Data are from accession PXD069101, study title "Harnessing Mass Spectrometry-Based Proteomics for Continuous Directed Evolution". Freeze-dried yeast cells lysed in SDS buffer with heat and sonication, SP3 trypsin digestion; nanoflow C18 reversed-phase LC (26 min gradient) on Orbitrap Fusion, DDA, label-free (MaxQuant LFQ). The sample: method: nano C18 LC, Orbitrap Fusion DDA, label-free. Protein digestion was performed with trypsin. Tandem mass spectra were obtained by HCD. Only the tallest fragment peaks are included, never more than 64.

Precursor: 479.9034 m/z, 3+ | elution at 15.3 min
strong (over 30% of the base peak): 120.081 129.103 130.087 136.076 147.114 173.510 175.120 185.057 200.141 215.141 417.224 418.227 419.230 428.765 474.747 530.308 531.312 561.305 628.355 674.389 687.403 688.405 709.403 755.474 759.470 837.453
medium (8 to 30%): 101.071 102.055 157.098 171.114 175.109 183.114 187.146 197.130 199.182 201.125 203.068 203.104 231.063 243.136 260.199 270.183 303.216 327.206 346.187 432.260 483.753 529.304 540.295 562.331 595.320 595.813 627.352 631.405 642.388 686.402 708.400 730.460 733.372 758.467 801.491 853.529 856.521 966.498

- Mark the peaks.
  175.120  y1 +R
303.216  y2 +K
432.260  y3 +E
561.305  y4 +E
674.389  y5 +L
837.453  y6 +Y
419.230  y6++
966.498  y7 +E
483.753  y7++
540.295  y8++ +L
231.063  b2 +DD
474.747  y7-H2O++
595.320  y9-H2O++
595.813  y9-NH3++
203.068  a2
101.071  immonium Q
102.055  immonium E
136.076  immonium Y

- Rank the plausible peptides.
  DDQLEYLEEKR
Chance of being right: 99%

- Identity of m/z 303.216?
  The peak at m/z 303.216 is the ion y2, which here means the last 2 residues (KR), charge 1+.